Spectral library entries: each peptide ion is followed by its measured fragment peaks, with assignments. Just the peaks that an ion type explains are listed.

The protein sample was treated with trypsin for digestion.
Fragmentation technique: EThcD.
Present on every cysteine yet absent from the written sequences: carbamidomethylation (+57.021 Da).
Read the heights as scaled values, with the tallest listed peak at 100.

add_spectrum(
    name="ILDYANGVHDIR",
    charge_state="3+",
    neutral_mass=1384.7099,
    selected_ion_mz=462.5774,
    peakList=[(159.100,5,"z1"),(199.180,17,"a2"),(227.175,46,"b2"),(272.184,10,"z2"),(288.203,3,"y2"),(342.202,5,"b3"),(359.228,14,"c3"),(403.230,4,"y3"),(505.266,3,"b4"),(522.291,28,"c4"),(522.764,9,"y9^2"),(524.270,7,"z4"),(572.268,4,"z10^2"),(580.277,100,"y10^2"),(593.328,33,"c5"),(628.809,6,"z11^2"),(636.819,19,"y11^2"),(696.377,10,"y6"),(707.371,11,"c6"),(794.401,33,"z7"),(863.460,11,"c8"),(865.439,39,"z8"),(1000.518,45,"c9"),(1028.500,28,"z9"),(1044.514,2,"y9"),(1115.546,8,"c10"),(1228.628,39,"c11")]
)
ID confidence: high
Not ruled out: LLDYANGVHDIR, very low

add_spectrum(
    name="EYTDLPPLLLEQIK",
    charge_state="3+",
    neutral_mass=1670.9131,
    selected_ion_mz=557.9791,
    peakList=[(147.113,23,"y1"),(260.197,18,"y2"),(275.103,12,"b2-18"),(293.113,16,"b2"),(372.237,30,"z3"),(501.280,28,"z4"),(517.298,45,"y4"),(525.832,91,"y9^2"),(526.215,44,"c4"),(551.975,88,"prec-18^3"),(604.262,26,"b5-18"),(614.364,23,"z5"),(622.273,30,"b5"),(630.383,63,"y5"),(690.412,32,"y12^2"),(743.468,32,"y6"),(856.550,12,"y7"),(929.462,27,"b8"),(953.605,17,"y8"),(1042.543,13,"b9"),(1059.573,29,"c9"),(1147.722,49,"z10"),(1172.657,100,"c10"),(1262.745,16,"z11"),(1263.758,17,"z11+1"),(1301.701,30,"c11"),(1302.707,34,"c11 iso1"),(1429.757,20,"c12"),(1542.842,64,"c13"),(1543.845,72,"c13 iso1")]
)
ID confidence: very high